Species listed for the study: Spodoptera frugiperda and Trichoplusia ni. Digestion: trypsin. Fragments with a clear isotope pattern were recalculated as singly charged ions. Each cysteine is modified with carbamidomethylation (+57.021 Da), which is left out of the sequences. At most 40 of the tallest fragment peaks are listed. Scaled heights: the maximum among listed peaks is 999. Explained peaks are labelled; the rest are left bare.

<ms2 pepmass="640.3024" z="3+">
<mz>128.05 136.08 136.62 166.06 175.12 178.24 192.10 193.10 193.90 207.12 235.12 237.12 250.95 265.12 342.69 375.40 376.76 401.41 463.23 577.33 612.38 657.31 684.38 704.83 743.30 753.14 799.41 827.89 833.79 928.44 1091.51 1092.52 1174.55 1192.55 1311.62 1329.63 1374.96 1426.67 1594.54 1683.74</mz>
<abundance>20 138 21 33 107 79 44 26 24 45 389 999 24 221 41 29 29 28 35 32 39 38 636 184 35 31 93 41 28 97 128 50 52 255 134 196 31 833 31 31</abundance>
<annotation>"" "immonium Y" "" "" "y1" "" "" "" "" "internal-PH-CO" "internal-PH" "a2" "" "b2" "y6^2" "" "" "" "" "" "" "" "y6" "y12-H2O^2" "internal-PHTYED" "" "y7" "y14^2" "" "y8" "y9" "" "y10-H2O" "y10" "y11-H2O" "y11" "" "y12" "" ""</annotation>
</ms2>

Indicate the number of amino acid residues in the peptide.
Peptide length = 16 residues.

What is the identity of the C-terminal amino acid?
Residue: arginine (R).

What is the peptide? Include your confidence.
TYIDPHTYEDPNQAVR
Estimated probability: 99%